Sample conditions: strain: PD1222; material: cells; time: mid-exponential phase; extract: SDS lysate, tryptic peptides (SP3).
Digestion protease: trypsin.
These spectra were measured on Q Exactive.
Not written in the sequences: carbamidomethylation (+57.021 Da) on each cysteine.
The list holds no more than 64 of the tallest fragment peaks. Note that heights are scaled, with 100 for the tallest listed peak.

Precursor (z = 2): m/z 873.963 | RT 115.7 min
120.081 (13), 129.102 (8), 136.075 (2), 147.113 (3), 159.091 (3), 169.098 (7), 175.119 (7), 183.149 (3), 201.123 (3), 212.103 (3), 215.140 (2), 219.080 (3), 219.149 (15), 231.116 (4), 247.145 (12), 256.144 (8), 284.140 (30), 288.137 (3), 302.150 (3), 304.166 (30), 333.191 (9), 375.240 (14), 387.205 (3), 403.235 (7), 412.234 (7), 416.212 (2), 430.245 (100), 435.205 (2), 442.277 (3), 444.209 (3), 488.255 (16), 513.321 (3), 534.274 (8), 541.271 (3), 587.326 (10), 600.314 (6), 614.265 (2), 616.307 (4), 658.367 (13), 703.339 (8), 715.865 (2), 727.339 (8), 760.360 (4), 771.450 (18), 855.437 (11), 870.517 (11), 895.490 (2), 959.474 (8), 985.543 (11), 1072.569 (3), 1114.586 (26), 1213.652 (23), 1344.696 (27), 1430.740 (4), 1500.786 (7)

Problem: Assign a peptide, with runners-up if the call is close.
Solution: VFGVMVEDVIAVAQNR - very strong

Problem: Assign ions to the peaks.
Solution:
ion	m/z
y1	175.119
y4	488.255
y5	587.326
y6	658.367
y7	771.450
y8	870.517
y9	985.543
y10	1114.586
y11	1213.652
y12	1344.696
y14	1500.786
b2	247.145
b3	304.166
b4	403.235
b5	534.274
a2	219.149
a4	375.240
int. VM	231.116
int. GVM	288.137
int. GVMV	387.205
int. FGVM	435.205
imm. F	120.081